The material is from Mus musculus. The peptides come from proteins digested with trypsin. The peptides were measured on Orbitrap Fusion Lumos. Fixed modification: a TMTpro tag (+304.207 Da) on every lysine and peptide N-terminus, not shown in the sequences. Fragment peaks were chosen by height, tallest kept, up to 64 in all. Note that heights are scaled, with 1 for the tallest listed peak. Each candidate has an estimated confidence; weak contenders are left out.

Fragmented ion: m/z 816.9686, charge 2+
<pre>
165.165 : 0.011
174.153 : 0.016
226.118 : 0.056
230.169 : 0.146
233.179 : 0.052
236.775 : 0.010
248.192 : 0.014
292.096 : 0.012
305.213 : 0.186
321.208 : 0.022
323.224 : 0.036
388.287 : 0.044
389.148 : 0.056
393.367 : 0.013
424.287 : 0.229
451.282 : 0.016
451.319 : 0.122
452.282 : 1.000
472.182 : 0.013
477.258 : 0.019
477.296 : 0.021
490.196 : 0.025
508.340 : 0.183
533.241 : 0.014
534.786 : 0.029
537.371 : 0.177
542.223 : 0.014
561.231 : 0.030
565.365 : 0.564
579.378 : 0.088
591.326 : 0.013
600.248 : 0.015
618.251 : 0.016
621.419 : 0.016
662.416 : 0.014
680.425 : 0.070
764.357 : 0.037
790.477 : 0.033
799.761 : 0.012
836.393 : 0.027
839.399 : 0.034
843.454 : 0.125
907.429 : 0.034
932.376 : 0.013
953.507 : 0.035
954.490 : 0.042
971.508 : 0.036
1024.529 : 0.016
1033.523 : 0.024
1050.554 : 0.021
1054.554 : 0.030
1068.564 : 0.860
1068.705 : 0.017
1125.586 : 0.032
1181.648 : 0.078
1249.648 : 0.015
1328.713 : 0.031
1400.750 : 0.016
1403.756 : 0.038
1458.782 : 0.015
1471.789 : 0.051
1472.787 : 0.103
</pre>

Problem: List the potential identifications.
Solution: FIPQM(diox)TAGK (probable)

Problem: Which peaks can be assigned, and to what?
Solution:
  451.319 y1
  508.340 y2
  579.378 y3
  680.425 y4
  843.454 y5
  971.508 y6
  1068.564 y7
  534.786 y7^2
  1181.648 y8
  591.326 y8^2
  452.282 b1
  565.365 b2
  662.416 b3
  790.477 b4
  953.507 b5
  1054.554 b6
  1125.586 b7
  954.490 y6-NH3
  477.258 y6-H2O^2
  1050.554 y7-H2O
  424.287 a1
  537.371 a2
  226.118 int PQ
  292.096 int QM(diox)
  389.148 int PQM(diox)
  490.196 int PQM(diox)T
  561.231 int PQM(diox)TA
  618.251 int PQM(diox)TAG
  305.213 whole tag

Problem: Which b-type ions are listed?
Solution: b1, b2, b3, b4, b5, b6 and b7.

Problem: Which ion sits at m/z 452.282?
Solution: m/z 452.282 is b1: the first residue (F), charge 1+.

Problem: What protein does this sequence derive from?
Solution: Long-chain specific acyl-CoA dehydrogenase, mitochondrial (Acadl, P51174), residues 157 to 165.

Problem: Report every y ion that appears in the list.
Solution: y1, y2, y3, y4, y5, y6, y7 and y8.